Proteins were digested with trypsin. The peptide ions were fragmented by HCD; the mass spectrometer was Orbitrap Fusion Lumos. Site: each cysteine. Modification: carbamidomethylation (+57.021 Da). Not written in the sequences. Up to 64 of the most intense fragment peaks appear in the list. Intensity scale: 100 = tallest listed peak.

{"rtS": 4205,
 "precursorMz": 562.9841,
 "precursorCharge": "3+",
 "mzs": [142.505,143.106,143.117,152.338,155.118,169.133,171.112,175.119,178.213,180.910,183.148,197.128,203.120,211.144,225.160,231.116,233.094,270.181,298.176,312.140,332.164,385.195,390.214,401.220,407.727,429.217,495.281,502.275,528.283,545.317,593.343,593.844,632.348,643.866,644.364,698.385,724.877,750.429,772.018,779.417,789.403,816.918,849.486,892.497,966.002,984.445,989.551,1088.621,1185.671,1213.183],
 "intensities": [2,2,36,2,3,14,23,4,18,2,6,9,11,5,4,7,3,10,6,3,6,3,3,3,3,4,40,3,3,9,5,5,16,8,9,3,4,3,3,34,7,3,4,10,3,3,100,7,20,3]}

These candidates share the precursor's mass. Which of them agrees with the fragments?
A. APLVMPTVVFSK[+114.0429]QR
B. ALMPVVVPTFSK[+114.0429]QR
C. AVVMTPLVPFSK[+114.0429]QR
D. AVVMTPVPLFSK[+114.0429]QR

D, sequence AVVMTPVPLFSK[+114.0429]QR. For the b and y ions, the match counts are 5 for A, 5 for B, 13 for C and 17 for D.

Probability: 0.99
Fragment matches: {"y1 +R": 175.119, "y3 +K[+114.0429]Q": 545.317, "y4 +S": 632.348, "y5 +F": 779.417, "y5^2+": 390.214, "y6 +L": 892.497, "y7 +P": 989.551, "y7^2+": 495.281, "y8 +V": 1088.621, "y9 +P": 1185.671, "y9^2+": 593.343, "y10^2+ +T": 643.866, "b2 +AV": 171.112, "b3 +V": 270.181, "b4 +M": 401.220, "b5 +T": 502.275, "b7 +PV": 698.385, "y3-17": 528.283, "a2": 143.117, "internal PV-28": 169.133, "internal PL-28": 183.148, "internal PV": 197.128, "internal VM-28": 203.120, "internal PL": 211.144, "internal VM": 231.116, "internal MT": 233.094, "internal TPV": 298.176, "internal VMT": 332.164, "internal VMTP": 429.217, "y9^2+ isotope": 593.844, "y10^2+ isotope": 644.364}